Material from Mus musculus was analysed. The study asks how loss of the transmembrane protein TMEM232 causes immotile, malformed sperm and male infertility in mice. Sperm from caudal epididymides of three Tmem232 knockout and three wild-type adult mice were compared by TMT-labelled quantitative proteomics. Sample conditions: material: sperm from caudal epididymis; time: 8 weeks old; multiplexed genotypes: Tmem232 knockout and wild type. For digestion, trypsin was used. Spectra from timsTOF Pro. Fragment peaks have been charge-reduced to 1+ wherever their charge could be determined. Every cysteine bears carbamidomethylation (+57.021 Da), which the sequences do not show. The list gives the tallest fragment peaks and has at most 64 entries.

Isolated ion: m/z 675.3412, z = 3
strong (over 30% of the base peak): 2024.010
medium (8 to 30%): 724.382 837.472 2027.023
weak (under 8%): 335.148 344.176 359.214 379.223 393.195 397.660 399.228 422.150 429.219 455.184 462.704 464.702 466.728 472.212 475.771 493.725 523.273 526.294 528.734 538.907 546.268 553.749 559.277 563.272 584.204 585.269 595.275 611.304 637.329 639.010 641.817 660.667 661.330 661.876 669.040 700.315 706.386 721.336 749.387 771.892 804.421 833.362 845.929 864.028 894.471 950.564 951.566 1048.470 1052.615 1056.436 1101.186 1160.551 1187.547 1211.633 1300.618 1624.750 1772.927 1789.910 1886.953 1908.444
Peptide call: HDFKDGICTLLITEFSK
Posterior probability: 0.90
Other possibilities: n/a
Precursor mass error: -3.3 ppm
Intensity explained: 54%
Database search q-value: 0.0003
Source protein: Myomesin-1 (Myom1, Q62234)
Protein positions: 1386-1402
Neutral mass: 2023.002 Da
Peak assignments: 2024.010 is precursor, 837.472 is y(7), 724.382 is y(6), 1187.547 is b(10), 1300.618 is b(11), 706.386 is y(6)-H2O, 585.269 is b(10)-H2O^2, 700.315 is b(6), 1886.953 is y(16), 611.304 is y(5), 950.564 is y(8), 804.421 is y(14)-NH3^2, 528.734 is b(9)-H2O^2, 641.817 is b(11)-H2O^2, 1211.633 is y(10)